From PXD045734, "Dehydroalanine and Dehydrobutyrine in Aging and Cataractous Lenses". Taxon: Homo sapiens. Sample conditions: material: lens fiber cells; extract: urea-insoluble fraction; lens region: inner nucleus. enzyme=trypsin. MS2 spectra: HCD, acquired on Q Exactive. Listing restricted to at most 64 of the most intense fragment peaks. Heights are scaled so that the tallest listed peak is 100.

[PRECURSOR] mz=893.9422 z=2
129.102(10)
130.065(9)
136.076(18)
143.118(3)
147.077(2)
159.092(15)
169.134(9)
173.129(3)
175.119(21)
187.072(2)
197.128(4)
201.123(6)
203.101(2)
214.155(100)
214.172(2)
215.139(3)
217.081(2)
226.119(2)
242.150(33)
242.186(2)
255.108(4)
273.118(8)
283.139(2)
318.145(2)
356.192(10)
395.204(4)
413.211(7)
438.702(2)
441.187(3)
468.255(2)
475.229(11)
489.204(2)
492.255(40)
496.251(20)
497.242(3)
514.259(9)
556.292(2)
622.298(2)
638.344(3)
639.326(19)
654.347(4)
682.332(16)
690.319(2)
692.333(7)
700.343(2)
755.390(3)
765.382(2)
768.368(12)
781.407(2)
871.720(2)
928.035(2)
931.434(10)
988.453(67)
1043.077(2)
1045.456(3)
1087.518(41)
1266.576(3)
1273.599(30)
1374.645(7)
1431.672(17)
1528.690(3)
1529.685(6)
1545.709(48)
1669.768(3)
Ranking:
1. [+57.0215]-AINGTWVGYEFPGYR	35%
2. something unlisted	65%
Annotation: y1 (175.119), y3 (395.204), y4 (492.255), y5 (639.326), y6 (768.368), y7 (931.434), y8 (988.453), y9 (1087.518), y10 (1273.599), y11 (1374.645), y12 (1431.672), y13 (1545.709), b2 (242.150), b3 (356.192), b4 (413.211), b5 (514.259), b6 (700.343), y4-NH3 (475.229), y5-NH3 (622.298), y13-NH3 (1528.690), b5-H2O (496.251), b5-NH3 (497.242), b6-H2O (682.332), b7-H2O (781.407), a2 (214.155), internal NGT-H2O (255.108), internal NGT (273.118), internal PGY (318.145), immonium Y (136.076), immonium W (159.092)